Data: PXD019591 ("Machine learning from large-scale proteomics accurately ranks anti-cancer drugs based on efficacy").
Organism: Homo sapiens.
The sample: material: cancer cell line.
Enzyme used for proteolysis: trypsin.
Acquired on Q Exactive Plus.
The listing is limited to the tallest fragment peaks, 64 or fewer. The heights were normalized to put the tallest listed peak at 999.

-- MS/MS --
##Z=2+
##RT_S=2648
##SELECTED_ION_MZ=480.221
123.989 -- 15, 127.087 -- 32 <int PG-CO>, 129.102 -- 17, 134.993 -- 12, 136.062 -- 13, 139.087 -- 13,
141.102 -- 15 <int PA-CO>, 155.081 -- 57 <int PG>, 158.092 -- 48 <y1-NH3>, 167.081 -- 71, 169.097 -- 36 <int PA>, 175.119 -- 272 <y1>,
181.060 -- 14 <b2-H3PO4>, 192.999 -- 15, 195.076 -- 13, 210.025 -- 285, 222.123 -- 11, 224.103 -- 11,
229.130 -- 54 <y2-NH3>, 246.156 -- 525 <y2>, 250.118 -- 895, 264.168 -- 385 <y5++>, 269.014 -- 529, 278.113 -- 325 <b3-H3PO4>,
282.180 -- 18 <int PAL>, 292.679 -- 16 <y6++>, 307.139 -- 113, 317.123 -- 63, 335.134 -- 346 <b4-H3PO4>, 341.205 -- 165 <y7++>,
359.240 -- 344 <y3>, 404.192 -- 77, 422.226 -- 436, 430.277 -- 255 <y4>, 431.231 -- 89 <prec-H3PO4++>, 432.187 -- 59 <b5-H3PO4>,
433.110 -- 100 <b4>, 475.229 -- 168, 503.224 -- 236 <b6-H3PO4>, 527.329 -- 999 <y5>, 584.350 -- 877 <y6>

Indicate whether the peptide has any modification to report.
Yes, report cyclisation to pyroglutamate on the N-terminus and phosphorylation on S2.

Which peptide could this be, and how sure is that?
* (pyro)-QS(ph)PGPALAR [high, 99%]

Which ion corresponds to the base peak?
The peak at m/z 527.329 is the ion y5, which here means the last 5 residues (PALAR), charge 1+.

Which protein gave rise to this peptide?
Forkhead box protein K1 (FOXK1, P85037), residues 100 to 108.

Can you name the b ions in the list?
b4.

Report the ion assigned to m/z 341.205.
It is y7++ at m/z 341.205: the last 7 residues (PGPALAR), charge 2+.